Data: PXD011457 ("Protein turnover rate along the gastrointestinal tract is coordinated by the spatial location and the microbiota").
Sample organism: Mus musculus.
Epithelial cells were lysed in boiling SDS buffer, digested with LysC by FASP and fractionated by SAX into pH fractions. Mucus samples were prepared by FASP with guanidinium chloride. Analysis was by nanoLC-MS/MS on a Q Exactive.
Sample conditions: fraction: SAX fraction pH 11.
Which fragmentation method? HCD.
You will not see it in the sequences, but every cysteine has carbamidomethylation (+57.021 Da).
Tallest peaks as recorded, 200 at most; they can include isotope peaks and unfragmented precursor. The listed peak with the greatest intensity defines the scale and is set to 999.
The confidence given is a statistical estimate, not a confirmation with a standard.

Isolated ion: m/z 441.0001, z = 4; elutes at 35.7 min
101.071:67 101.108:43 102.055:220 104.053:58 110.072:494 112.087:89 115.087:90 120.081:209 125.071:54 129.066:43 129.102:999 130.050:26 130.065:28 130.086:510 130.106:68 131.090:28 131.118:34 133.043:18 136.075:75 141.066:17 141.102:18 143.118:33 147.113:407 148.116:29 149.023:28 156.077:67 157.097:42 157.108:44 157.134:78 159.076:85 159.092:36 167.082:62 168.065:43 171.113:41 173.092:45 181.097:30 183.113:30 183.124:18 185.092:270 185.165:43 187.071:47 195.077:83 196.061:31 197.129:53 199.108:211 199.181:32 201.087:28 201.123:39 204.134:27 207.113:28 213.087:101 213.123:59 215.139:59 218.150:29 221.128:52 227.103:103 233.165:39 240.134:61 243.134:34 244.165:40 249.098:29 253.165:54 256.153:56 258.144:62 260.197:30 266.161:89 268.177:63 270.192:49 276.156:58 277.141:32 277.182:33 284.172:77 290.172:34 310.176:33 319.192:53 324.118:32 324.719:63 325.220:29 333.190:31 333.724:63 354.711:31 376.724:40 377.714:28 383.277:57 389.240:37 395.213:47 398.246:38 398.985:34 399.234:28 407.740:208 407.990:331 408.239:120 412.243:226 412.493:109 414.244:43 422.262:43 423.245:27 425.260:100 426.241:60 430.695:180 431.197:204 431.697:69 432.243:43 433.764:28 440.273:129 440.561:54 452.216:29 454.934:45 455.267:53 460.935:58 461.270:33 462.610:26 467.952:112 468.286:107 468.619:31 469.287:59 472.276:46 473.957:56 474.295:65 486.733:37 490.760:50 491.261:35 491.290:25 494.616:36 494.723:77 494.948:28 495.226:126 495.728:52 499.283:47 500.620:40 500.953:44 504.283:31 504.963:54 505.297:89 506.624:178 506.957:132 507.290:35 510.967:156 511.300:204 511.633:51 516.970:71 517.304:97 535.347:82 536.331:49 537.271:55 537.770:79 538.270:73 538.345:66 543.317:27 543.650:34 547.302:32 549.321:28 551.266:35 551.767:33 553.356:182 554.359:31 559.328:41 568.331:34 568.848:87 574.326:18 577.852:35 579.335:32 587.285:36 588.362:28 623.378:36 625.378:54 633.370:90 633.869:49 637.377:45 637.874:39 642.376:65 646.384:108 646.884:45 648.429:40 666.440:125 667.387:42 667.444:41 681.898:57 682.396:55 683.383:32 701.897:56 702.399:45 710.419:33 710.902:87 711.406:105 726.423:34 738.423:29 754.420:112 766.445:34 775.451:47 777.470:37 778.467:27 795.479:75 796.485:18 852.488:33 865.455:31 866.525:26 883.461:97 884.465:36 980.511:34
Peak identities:
  147.113 y(1) +K
  284.172 y(2) +H
  553.356 y(4) +LR
  277.182 y(4)++
  666.440 y(5) +L
  333.724 y(5)++
  795.479 y(6) +E
  398.246 y(6)++
  866.525 y(7) +A
  433.764 y(7)++
  568.331 y(10)++ +PTA
  646.384 y(11)++ +R
  473.957 y(12)+++ +K
  516.970 y(13)+++ +E
  549.321 y(14)+++ +P
  412.243 y(14)++++
  213.087 b(2) +DP
  129.102 y(1)-H2O
  130.086 y(1)-NH3
  266.161 y(2)-H2O
  422.262 y(3)-H2O
  423.245 y(3)-NH3
  535.347 y(4)-H2O
  536.331 y(4)-NH3
  777.470 y(6)-H2O
  389.240 y(6)-H2O++
  559.328 y(10)-H2O++
  637.377 y(11)-H2O++
  766.445 y(13)-NH3++
  195.077 b(2)-H2O
  324.118 b(3)-H2O
  452.216 b(4)-H2O
  227.103 b(4)-NH3++
  185.092 a(2)
  383.277 internal LLR
  414.244 internal EKR
  511.300 internal PEKR
  101.108 imm K
  102.055 imm E
  110.072 imm H
  112.087 imm R-NH3
  131.090 y(1)-NH3 13C
  148.116 y(1) 13C
  412.493 y(14)++++ 13C
  474.295 y(12)+++ 13C
  517.304 y(13)+++ 13C
  554.359 y(4) 13C
  637.874 y(11)-H2O++ 13C
  646.884 y(11)++ 13C
  667.444 y(5) 13C
  778.467 y(6)-H2O 13C
  796.485 y(6) 13C
Candidates:
* DPEKRPTAAELLRHK, probability 0.99
Modified residues: none | Precursor mass error: +1.1 ppm | Intensity explained: 40% | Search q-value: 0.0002 | Precursor neutral mass: 1759.971 Da | Residues the ladder does not order: P6-A8, L12-R13